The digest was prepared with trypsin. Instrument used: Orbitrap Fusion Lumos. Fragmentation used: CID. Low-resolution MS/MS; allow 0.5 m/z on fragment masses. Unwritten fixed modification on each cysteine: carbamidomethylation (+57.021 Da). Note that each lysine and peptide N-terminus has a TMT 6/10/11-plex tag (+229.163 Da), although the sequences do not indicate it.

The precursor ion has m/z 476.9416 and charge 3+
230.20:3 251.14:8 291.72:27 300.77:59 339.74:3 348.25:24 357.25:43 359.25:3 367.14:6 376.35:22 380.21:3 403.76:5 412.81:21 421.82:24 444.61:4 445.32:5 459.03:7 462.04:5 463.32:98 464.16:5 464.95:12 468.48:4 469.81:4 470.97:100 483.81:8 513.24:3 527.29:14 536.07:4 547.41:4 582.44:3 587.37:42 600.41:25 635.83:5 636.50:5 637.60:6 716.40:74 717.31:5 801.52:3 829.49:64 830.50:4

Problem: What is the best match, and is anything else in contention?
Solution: EIDEIHSK, near certain

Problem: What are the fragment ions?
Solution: [(300.77, "y3 2+"), (348.25, "y4-H2O 2+"), (357.25, "y4 2+"), (376.35, "y1"), (412.81, "y5-H2O 2+"), (421.82, "y5 2+"), (445.32, "y2-H2O"), (463.32, "y2"), (464.16, "y2 isotope"), (470.97, "precursor-H2O 3+"), (483.81, "b6 2+"), (536.07, "y7 2+"), (582.44, "y3-H2O"), (587.37, "b3"), (600.41, "y3"), (716.40, "b4"), (717.31, "b4 isotope"), (829.49, "b5"), (830.50, "b5 isotope")]

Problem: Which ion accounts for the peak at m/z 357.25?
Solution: What appears at m/z 357.25 is y4 2+, namely the last 4 residues (IHSK), charge 2+.

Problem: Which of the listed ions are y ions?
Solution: y1, y2, y3, y4, y5 and y7.

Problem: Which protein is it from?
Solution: E3 ubiquitin-protein ligase RAD18 (RAD18, Q9NS91), residues 334 to 341.